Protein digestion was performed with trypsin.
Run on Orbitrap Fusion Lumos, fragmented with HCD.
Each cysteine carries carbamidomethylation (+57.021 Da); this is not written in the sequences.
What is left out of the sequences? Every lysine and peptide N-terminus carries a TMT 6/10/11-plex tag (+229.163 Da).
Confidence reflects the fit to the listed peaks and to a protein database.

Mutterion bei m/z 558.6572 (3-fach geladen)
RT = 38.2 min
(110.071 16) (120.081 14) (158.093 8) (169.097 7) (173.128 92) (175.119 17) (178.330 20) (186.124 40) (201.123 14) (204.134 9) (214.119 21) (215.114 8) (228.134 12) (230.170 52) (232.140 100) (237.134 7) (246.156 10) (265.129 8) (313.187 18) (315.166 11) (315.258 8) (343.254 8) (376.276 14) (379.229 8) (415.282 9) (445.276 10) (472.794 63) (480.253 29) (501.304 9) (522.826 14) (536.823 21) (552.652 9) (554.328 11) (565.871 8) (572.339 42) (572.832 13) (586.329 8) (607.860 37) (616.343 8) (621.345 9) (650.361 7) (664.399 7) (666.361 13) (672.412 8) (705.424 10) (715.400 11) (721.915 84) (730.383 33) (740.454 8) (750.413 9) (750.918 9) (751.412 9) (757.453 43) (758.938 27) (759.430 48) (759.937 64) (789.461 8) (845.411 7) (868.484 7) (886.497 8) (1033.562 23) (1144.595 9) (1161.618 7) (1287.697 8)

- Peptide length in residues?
  12 residues long.

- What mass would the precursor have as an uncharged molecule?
  Multiplying (m/z − 1.00728) by 3 gives a neutral mass of 1672.950 Da.

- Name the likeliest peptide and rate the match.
  IKEN[Deamidated]GAAALDGR
Posterior probability: 99%

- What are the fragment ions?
  175.119 -> y1+ | 232.140 -> y2+ | 730.383 -> y8+ | 845.411 -> y9+ | 666.361 -> y11++ | 343.254 -> b1+ | 415.282 -> b3++ | 472.794 -> b4++ | 501.304 -> b5++ | 536.823 -> b6++ | 572.339 -> b7++ | 607.860 -> b8++ | 664.399 -> b9++ | 721.915 -> b10++ | 158.093 -> y1-NH3+ | 215.114 -> y2-NH3+ | 315.258 -> a1+ | 552.652 -> parent-H2O+++ | 214.119 -> internal-AAA | 230.170 -> tag ion

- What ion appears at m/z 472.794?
  The signal at m/z 472.794 corresponds to b4++, namely the first 4 residues (IKEN), charge 2+.

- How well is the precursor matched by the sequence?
  Referenced to the computed m/z of 558.6577, the error is -1.0 ppm.